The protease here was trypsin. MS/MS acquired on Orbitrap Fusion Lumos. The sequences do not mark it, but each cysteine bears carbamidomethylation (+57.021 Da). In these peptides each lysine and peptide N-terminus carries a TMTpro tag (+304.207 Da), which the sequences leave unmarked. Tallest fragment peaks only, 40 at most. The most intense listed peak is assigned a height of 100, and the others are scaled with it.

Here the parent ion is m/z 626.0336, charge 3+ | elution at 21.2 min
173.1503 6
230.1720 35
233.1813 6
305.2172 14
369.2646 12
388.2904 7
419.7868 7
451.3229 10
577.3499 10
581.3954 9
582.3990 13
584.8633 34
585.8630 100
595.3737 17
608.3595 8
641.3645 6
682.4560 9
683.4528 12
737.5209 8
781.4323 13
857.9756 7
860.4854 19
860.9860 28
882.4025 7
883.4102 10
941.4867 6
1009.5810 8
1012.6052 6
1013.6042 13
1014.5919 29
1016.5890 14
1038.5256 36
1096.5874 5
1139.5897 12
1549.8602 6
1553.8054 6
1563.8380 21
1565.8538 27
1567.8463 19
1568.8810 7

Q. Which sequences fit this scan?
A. {"KTPCGEGSK": "99%"}

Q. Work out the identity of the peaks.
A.
305.2172,whole tag
369.2646,b1^2
419.7868,b2^2
451.3229,y1
595.3737,y3
641.3645,b6^2
737.5209,b1
781.4323,y5
941.4867,y6
1038.5256,y7
1139.5897,y8

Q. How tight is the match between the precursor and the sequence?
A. The calculated m/z is 626.0308, so the error is +4.5 ppm.